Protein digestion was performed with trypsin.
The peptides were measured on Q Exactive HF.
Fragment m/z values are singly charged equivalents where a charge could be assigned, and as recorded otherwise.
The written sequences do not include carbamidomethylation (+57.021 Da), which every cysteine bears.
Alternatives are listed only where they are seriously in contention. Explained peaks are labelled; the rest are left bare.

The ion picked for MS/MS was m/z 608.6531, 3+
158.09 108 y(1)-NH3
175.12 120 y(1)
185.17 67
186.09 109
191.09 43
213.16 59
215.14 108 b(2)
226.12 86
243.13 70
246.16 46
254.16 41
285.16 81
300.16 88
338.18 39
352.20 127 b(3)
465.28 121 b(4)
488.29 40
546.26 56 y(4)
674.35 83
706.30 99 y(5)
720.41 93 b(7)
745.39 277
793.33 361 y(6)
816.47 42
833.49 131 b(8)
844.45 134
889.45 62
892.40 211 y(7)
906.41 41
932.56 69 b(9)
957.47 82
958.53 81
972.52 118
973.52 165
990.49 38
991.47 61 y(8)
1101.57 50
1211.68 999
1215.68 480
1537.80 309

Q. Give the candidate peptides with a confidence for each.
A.
1) LTHIPTGIVVSCQNER, 0.99

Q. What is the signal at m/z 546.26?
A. Ion: y(4). m/z: 546.26. Corresponds to the last 4 residues (QNER), charge 1+.

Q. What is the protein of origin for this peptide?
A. Peptide chain release factor 2 (prfB, A0ABY3Z5C9), residues 273 to 288.

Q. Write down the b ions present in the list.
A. b2, b3, b4, b7, b8 and b9.